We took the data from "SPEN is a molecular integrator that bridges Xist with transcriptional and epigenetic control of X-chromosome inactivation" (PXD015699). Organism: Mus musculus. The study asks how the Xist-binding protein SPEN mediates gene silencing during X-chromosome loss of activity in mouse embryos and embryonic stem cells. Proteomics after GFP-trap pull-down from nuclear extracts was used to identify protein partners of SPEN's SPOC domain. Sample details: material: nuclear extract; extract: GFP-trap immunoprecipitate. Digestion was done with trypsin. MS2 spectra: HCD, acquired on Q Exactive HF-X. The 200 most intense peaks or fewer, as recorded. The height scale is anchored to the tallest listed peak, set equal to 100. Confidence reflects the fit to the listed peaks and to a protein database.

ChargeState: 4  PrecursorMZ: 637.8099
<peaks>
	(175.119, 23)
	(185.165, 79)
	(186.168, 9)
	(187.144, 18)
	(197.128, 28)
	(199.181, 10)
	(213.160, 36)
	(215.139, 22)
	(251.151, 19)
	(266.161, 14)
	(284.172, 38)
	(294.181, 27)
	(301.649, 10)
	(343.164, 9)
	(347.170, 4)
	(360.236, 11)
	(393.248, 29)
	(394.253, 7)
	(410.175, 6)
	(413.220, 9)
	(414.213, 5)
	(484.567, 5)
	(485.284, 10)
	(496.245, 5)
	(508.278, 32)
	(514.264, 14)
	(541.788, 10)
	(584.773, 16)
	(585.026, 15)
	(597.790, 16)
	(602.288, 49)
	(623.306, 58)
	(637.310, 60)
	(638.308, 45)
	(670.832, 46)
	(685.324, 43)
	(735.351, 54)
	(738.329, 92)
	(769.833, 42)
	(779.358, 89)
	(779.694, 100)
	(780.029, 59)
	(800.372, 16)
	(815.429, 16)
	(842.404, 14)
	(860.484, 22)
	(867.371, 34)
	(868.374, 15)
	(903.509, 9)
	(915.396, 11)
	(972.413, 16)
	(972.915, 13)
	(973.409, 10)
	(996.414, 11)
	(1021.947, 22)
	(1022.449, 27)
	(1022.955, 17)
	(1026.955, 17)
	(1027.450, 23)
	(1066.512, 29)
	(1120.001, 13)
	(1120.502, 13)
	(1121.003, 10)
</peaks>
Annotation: {"185.165": "a2", "186.168": "a2 iso1", "197.128": "internal-VP", "213.160": "b2", "266.161": "y2-H2O", "284.172": "y2", "294.181": "internal-VPP", "343.164": "y6^2", "393.248": "internal-VPPV", "394.253": "internal-VPPV iso1", "508.278": "internal-PPVVD", "514.264": "y4", "541.788": "y9^2", "584.773": "y20^4", "585.026": "y20^4 iso1", "597.790": "y10-NH3^2", "623.306": "internal-PPVVDD", "670.832": "y11^2", "685.324": "y6", "735.351": "y12^2", "779.358": "y20^3", "779.694": "y20^3 iso1", "780.029": "y20^3 iso2", "972.413": "y16^2", "972.915": "y16^2 iso1", "973.409": "y16^2 iso2", "1021.947": "y17^2", "1022.449": "y17^2 iso1", "1022.955": "y17^2 iso2", "1120.001": "y19^2", "1120.502": "y19^2 iso1", "1121.003": "y19^2 iso2"}
Top candidate: LVPPVVDDDEEEERQIGNTEHK
ID confidence: 99%
Formula: C107H170N30O42 | Theoretical neutral mass: 2547.2089 Da | Precursor mass error: +0.6 ppm | Explained intensity: 59% | Backbone bonds with an ion: 10 of 21 | Taxon: Mus musculus | Precursor neutral mass: 2547.210 Da